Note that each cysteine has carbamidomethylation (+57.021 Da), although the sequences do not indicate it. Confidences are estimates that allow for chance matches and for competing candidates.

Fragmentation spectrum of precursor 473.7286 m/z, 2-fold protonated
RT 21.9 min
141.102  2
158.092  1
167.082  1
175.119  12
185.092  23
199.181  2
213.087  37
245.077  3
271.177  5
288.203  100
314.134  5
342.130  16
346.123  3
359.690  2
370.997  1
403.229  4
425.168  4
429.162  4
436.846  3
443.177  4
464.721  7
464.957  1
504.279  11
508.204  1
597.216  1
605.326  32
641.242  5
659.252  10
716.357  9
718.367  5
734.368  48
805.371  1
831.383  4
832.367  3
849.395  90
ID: PDETTDLR, very high, 99%
Mods: none | Elemental formula: C38H63N11O17 | Precursor mass error: +2.4 ppm | Cleavages seen: 7 of 7 | Order not shown by the fragments: none
Fragment ions: 158.092 = y1-NH3, 175.119 = y1, 185.092 = a2, 213.087 = b2, 245.077 = int(DE), 271.177 = y2-NH3, 288.203 = y2, 314.134 = a3, 342.130 = b3, 346.123 = int(DET), 403.229 = y3, 425.168 = b4-H2O, 443.177 = b4, 464.721 = precursor-H2O²⁺, 504.279 = y4, 605.326 = y5, 641.242 = b6-H2O, 659.252 = b6, 716.357 = y6-H2O, 734.368 = y6, 831.383 = y7-H2O, 832.367 = y7-NH3, 849.395 = y7

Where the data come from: Biological source: Homo sapiens. The data were collected using HCD fragmentation.